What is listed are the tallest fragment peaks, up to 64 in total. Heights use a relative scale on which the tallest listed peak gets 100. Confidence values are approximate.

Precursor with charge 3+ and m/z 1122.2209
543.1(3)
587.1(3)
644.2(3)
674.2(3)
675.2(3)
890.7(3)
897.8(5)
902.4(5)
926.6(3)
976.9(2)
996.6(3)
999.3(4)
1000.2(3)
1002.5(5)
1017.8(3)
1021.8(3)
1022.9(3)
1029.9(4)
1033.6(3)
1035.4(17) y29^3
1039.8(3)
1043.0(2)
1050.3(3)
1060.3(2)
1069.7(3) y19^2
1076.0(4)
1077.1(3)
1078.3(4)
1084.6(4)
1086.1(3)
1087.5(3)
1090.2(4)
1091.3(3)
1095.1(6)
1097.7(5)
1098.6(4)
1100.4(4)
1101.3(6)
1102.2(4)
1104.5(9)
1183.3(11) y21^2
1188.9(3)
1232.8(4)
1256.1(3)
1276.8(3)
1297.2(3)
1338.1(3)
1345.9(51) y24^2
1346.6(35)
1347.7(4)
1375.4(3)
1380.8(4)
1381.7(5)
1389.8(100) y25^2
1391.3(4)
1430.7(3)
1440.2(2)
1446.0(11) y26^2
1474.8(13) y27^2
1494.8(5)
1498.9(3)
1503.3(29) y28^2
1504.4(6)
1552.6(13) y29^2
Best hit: IFVGGISPEVNNEDLSSHFTQ[Deamidated]YGEVAQAQVK
Conf.: weak
Runners-up: IFVGGISPEVNNEDLSSHFTQYGEVAQ[Deamidated]AQVK (very weak); IFVGGISPEVNNEDLSSHFTQYGEVAQAQ[Deamidated]VK (very weak); IFVGGISPEVN[Deamidated]NEDLSSHFTQYGEVAQAQVK (very weak)

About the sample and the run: Organisms in this study: Caenorhabditis elegans and Homo sapiens. Conditions of this sample: material: whole worms; genotype: HA::PAQR-2 (endogenous tag); extract: anti-HA immunoprecipitate; method: Orbitrap Fusion, CID ion trap. The digest was prepared with trypsin. Frag. method: CID. Low-resolution MS/MS; allow 0.5 m/z on fragment masses.